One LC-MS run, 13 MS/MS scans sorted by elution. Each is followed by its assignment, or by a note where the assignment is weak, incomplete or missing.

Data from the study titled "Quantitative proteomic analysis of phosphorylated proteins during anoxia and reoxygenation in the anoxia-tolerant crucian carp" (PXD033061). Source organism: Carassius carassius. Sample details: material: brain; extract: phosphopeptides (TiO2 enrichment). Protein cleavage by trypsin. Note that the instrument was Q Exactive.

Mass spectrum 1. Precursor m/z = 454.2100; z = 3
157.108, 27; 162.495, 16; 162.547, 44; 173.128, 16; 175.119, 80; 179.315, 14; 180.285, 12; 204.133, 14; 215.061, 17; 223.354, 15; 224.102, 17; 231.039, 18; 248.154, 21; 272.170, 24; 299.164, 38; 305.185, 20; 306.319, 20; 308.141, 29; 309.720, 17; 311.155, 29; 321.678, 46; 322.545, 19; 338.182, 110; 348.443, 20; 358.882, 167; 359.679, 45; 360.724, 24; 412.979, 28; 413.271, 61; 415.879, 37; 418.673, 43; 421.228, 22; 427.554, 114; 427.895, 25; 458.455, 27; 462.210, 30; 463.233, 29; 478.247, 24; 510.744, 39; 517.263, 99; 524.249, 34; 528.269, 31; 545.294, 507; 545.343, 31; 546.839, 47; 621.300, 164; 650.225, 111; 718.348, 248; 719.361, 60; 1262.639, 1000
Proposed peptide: RRYS(+79.97)PPGEYR
Estimated confidence: 99%
Runners-up: -
Protein: Zinc finger protein 318-like (LOC113113057, A0A6P6QNP3); Residues: 42-51
Peak assignments:
mz,ion
157.108,b2²⁺
175.119,y1
311.155,y5²⁺
321.678,b5-H3PO4²⁺
338.182,y2
359.679,y6²⁺
463.233,b8-H3PO4²⁺
524.249,y4
545.294,b4-H3PO4
621.300,y5
718.348,y6

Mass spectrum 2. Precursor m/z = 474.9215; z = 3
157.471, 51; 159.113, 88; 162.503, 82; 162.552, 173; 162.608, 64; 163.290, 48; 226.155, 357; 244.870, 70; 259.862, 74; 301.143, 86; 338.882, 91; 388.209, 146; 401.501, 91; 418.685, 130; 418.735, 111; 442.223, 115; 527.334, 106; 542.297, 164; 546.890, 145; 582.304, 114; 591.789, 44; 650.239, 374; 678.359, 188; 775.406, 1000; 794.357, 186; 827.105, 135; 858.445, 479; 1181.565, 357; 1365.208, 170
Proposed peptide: KIPKT(+79.97)PPSTFAR
Estimated confidence: 90%
Runners-up: -
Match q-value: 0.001
Peak assignments:
mz,ion
226.155,int(PK)
388.209,y7²⁺
542.297,y10-H3PO4²⁺
678.359,y6
775.406,y7
858.445,y8-H3PO4
1181.565,y10

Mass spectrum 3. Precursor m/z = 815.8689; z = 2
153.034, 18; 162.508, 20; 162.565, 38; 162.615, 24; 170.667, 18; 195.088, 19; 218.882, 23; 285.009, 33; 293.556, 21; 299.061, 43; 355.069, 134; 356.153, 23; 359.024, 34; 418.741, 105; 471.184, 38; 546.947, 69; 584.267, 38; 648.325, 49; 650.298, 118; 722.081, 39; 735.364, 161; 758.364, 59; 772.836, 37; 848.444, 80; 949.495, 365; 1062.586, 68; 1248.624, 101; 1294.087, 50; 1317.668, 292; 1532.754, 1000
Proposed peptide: SQS(+79.97)ADITLSSEKER
Estimated confidence: 65%
Runners-up: S(+79.97)QSADITLSSEKER (35%)
Peak assignments (first sequence):
mz,ion
356.153,b4-H3PO4
471.184,b5-H3PO4
584.267,b6-H3PO4
648.325,y5
735.364,y6
848.444,y7
949.495,y8
1062.586,y9
1248.624,y11
1317.668,y12-H3PO4

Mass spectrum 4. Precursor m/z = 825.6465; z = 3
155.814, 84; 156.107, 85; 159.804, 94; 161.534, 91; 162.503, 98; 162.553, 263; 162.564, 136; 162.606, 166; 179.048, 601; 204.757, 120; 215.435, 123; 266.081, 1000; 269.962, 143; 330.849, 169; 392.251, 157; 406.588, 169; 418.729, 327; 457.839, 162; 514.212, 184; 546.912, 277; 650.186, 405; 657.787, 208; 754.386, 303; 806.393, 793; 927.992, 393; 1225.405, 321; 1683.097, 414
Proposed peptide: AC(+57.02)THS(+79.97)DSTEGVGQVSHTM(+15.99)EVSC(+57.02)
Estimated confidence: 15%
Runners-up: AC(+57.02)THSDS(+79.97)TEGVGQVSHTM(+15.99)EVSC(+57.02) (15%); AC(+57.02)THSDSTEGVGQVS(+79.97)HTM(+15.99)EVSC(+57.02) (10%); AC(+57.02)T(+79.97)HSDSTEGVGQVSHTM(+15.99)EVSC(+57.02) (5%); other (55%)
Peak assignments (first sequence):
mz,ion
179.048,y1
266.081,y2
1225.405,b11

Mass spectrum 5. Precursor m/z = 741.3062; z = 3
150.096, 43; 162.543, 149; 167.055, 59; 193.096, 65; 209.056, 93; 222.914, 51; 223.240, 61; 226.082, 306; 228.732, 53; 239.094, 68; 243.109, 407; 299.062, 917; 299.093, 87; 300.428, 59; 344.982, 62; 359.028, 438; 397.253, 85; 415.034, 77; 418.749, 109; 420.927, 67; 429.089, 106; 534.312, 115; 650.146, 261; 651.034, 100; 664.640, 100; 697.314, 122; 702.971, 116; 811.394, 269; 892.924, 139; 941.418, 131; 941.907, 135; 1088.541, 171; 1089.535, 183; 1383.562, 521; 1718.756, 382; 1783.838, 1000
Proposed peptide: NQYGS(+79.97)SHS(+79.97)LPDVQDHHIK
Estimated confidence: 25%
Runners-up: NQYGSS(+79.97)HS(+79.97)LPDVQDHHIK (20%); NQYGS(+79.97)S(+79.97)HSLPDVQDHHIK (20%); NQY(+79.97)GSSHS(+79.97)LPDVQDHHIK (10%); other (25%)
Peak assignments (first sequence):
mz,ion
226.082,b2-NH3
243.109,b2
397.253,y3
534.312,y4
941.418,y16-H3PO4²⁺
1088.541,y9
1089.535,y9 M+1
1718.756,y15-H3PO4

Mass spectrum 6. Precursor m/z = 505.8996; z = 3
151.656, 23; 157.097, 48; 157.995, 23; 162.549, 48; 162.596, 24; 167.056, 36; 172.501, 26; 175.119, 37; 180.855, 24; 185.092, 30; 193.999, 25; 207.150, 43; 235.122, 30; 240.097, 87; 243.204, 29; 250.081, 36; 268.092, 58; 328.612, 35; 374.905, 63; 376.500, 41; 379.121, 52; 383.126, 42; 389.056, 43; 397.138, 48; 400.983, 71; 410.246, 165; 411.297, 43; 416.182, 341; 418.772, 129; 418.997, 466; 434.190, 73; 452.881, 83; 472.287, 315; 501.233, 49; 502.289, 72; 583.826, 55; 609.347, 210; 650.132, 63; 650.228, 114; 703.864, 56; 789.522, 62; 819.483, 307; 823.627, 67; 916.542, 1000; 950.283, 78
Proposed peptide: ESS(+79.97)ESPPIHPLSR
Estimated confidence: 55%
Runners-up: ES(+79.97)SESPPIHPLSR (40%)
Protein: Band 4.1-like protein 1 isoform X1 (LOC113041097, A0A6P6J4W6); Residues: 1105-1117
Peak assignments (first sequence):
mz,ion
157.097,int(SP-CO)
175.119,y1
185.092,int(SP)
410.246,y7²⁺
472.287,y4
502.289,y9²⁺
609.347,y5
819.483,y7
916.542,y8

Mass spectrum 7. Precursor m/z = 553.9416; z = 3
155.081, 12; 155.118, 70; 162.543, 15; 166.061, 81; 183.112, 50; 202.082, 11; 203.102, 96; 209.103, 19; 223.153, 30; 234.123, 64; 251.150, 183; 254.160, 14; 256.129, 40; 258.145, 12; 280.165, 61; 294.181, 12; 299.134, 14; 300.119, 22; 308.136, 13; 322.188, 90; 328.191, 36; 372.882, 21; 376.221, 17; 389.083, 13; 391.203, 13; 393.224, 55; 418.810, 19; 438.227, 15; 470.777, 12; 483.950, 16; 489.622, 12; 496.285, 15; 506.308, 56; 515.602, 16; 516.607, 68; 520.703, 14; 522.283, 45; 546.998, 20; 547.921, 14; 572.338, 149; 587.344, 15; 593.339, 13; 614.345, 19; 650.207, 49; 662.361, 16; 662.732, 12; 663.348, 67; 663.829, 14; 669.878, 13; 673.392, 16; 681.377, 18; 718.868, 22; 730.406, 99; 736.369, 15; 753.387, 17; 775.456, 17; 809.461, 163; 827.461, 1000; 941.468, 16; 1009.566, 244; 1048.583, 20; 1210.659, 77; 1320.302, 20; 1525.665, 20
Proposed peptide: IHAALSSLKGS(+79.97)PTNSP
Estimated confidence: 75%
Runners-up: IHAALSSLKGSPTNS(+79.97)P (5%); other (20%)
Peak assignments (first sequence):
mz,ion
203.102,y2
223.153,a2
251.150,b2
299.134,y3-H2O
300.119,y3-NH3
322.188,b3
393.224,b4
506.308,b5
593.339,b6
662.361,b7-H2O
663.829,b13-NH3²⁺

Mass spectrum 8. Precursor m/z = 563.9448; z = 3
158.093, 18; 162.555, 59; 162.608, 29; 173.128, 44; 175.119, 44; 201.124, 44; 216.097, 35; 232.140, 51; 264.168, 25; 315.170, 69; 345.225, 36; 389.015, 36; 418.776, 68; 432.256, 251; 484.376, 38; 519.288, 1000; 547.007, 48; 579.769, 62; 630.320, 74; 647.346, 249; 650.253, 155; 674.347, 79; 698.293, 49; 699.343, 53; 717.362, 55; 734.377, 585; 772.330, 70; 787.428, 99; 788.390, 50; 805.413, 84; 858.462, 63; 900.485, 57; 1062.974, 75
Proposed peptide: IKS(+79.97)FESLASQSSLGR
Estimated confidence: 70%
Runners-up: IKSFES(+79.97)LASQSSLGR (30%)
Peak assignments (first sequence):
mz,ion
158.093,y1-NH3
173.128,int(SL-CO)
175.119,y1
201.124,int(SL)
216.097,int(SQ)
232.140,y2
315.170,y6-H2O²⁺
345.225,y3
432.256,y4
519.288,y5
630.320,y6-NH3
647.346,y6
674.347,b6-H3PO4
734.377,y7
772.330,b6
787.428,b7-H3PO4
788.390,y8-NH3
805.413,y8
900.485,y9-H2O

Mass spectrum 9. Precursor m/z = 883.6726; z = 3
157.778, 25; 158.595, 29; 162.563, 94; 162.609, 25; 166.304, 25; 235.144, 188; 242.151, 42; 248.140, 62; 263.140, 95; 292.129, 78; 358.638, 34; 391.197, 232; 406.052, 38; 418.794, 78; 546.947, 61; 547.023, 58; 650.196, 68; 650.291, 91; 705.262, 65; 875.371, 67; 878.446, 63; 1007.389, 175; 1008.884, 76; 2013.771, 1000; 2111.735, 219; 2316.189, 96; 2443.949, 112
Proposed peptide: VYQFPEC(+57.02)DS(+79.97)DEEEEFKQM(+15.99)DK
Estimated confidence: 60%
Runners-up: other (40%)
Peak assignments:
mz,ion
235.144,a2
263.140,b2
292.129,int(YQ)
391.197,b3
1007.389,y16-H3PO4²⁺
2013.771,y16-H3PO4
2111.735,y16

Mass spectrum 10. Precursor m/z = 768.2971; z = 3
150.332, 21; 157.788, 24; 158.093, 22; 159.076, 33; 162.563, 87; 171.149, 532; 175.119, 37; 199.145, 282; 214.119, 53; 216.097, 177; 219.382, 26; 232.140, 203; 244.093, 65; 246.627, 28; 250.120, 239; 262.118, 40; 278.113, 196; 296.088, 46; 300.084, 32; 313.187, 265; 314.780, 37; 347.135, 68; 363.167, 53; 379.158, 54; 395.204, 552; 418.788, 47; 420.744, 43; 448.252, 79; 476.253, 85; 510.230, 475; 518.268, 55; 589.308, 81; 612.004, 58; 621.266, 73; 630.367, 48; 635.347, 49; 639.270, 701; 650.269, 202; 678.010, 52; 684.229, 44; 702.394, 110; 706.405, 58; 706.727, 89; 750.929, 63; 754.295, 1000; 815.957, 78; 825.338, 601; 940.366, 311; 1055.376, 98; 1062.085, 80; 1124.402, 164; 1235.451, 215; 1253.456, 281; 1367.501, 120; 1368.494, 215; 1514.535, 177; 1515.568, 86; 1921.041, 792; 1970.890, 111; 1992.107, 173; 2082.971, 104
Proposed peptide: VVNYSQFNES(+79.97)DDADEDYGR
Estimated confidence: 98%
Runners-up: -
Peak assignments:
mz,ion
158.093,y1-NH3
171.149,a2
175.119,y1
199.145,b2
214.119,int(VN)
216.097,int(SQ)
232.140,y2
244.093,int(NE)
250.120,int(NY-CO)
262.118,int(FN)
278.113,int(NY)
313.187,b3
363.167,int(SQF)
379.158,int(YSQ)
395.204,y3
448.252,a4
476.253,b4
510.230,y4
621.266,y5-H2O
639.270,y5
754.295,y6
825.338,y7
940.366,y8
1124.402,y10-H3PO4
1253.456,y11-H3PO4
1367.501,y12-H3PO4

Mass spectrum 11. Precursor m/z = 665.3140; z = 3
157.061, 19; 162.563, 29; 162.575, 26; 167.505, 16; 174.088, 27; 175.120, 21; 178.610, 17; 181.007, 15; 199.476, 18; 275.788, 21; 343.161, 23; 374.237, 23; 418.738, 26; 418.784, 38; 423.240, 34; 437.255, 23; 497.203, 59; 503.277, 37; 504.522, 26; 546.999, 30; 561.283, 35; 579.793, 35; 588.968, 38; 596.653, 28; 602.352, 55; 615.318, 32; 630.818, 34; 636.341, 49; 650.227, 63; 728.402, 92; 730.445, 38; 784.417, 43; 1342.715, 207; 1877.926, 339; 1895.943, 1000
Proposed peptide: NSQTFKS(+79.97)FEDKVENIK
Estimated confidence: 40%
Runners-up: NS(+79.97)QTFKSFEDKVENIK (30%); NSQT(+79.97)FKSFEDKVENIK (15%)
Protein: Tumor protein D54-like isoform X1 (LOC113094683, A0A6P6P616); Residues: 200-215
Peak assignments (first sequence):
mz,ion
174.088,a2
374.237,y3
423.240,y7²⁺
503.277,y4
602.352,y5
730.445,y6

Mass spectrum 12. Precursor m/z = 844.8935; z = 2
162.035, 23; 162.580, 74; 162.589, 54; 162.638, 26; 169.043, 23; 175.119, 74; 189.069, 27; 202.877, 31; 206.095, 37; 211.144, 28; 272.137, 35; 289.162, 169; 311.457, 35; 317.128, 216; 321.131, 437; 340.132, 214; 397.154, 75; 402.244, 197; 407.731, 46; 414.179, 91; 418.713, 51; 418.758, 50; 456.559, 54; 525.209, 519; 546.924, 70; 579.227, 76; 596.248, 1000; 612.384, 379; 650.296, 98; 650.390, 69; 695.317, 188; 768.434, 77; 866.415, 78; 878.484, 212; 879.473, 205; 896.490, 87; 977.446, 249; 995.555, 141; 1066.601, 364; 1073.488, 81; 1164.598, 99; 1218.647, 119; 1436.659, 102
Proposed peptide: (-17.03)-QPMGQAVQSS(+79.97)PILNR
Estimated confidence: 80%
Runners-up: (-17.03)-QPMGQAVQS(+79.97)SPILNR (15%)
Protein: Tensin-1 isoform X1 (tns1b, A0A6P6KLZ7); Residues: 1347-1361
Peak assignments (first sequence):
mz,ion
175.119,y1
189.069,int(MG)
211.144,int(PI)
272.137,y2-NH3
289.162,y2
317.128,int(MGQ)
340.132,b3
397.154,b4
402.244,y3
414.179,int(PMGQ)
525.209,b5
579.227,b6-NH3
596.248,b6
612.384,y5
695.317,b7
768.434,y7-H3PO4
866.415,y7
896.490,y8-H3PO4
977.446,y8-NH3
995.555,y9-H3PO4
1066.601,y10-H3PO4

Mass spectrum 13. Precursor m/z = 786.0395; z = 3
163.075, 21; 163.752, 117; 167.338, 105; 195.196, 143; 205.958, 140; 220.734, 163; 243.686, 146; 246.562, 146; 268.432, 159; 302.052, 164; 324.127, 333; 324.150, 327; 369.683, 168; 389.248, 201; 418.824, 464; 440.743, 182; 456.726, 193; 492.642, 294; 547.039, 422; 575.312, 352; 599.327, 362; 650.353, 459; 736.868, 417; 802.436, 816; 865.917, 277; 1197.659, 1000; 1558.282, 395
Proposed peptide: TRT(+79.97)PAS(+79.97)VNATPANINIADLTR
Estimated confidence: 15%
Runners-up: TRT(+79.97)PASVNAT(+79.97)PANINIADLTR (10%); T(+79.97)RT(+79.97)PASVNATPANINIADLTR (10%); TRTPAS(+79.97)VNAT(+79.97)PANINIADLTR (10%); other (55%)
Peak assignments (first sequence):
mz,ion
389.248,y3
575.312,y5
599.327,y11²⁺
802.436,y7
1197.659,y11